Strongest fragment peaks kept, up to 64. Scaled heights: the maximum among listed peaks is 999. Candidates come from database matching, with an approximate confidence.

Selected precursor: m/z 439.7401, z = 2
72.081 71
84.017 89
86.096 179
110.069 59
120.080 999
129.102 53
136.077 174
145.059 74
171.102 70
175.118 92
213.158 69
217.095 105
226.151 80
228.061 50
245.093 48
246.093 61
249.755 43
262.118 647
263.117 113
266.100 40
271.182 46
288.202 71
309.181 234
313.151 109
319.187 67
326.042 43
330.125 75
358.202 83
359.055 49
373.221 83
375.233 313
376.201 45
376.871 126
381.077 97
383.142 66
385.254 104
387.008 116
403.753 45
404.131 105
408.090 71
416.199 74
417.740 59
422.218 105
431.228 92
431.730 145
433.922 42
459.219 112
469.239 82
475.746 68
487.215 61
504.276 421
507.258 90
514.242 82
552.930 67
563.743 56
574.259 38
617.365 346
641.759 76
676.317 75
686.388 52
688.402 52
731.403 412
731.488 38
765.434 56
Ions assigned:
175.118,y1 +R
288.202,y2 +L
375.233,y3 +S
504.276,y4 +E
617.365,y5 +L
309.181,y5 2+
731.403,y6 +N
262.118,b2 +FN
358.202,y3-NH3
245.093,b2-NH3
487.215,b4-NH3
431.228,precursor-NH3 2+
86.096,immonium L/I
120.080,immonium F
Possible sequences:
* FNLESLR (99%)
Modified residues: none; Formula: C39H63N11O12; Mass error: -0.1 ppm; Cleavages seen: 6 of 6; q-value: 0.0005; Stretches of unproven order: none

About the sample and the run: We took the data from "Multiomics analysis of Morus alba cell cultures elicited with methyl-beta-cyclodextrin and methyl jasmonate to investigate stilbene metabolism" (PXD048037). The sample is from Morus alba. Sample details: material: suspension culture cells; extract: total protein, phenol extraction, tryptic digest. The digesting enzyme was trypsin. Fragment spectra were generated by CID and measured on 6550 iFunnel Q-TOF LC/MS.